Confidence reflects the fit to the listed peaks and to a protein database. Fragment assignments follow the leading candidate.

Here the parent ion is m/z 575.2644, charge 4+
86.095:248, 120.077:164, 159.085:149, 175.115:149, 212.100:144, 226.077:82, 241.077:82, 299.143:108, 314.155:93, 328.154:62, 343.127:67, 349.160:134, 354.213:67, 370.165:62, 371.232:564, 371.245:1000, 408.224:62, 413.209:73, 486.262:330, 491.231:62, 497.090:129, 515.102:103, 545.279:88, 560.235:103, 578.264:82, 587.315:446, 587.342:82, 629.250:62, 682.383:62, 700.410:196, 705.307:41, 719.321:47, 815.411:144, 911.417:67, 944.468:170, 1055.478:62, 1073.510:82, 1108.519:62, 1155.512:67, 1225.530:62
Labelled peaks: 86.10: L/I immonium, 212.10: b(3)-H2O, 354.21: y(3)-NH3, 371.25: y(3), 408.22: y(7)²⁺, 413.21: TDPV internal, 486.26: y(4), 491.23: b(5), 560.24: b(6)-H2O, 578.26: b(6), 587.32: y(5), 682.38: y(6)-H2O, 700.41: y(6), 815.41: y(7), 911.42: b(8), 944.47: y(8), 1073.51: y(9), 1225.53: b(11)
Ranked matches:
* ASAFNSWFENAEEDLTDPVR | 99%
Modifications: none | Chemical formula: C101H144N26O36 | Monoisotopic mass: 2297.0237 Da | Error: +2.1 ppm | Intensity explained: 58% | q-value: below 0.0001 | Neutral mass: 2297.028 Da | Residues the ladder does not order: A1-N5, W7-F8, E9-A11, P18-R20

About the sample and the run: Biological source: Homo sapiens. The sample: material: induced pluripotent stem cells; strain: 32R1-P32. Proteolysis was carried out with trypsin. These spectra were measured on TripleTOF 5600.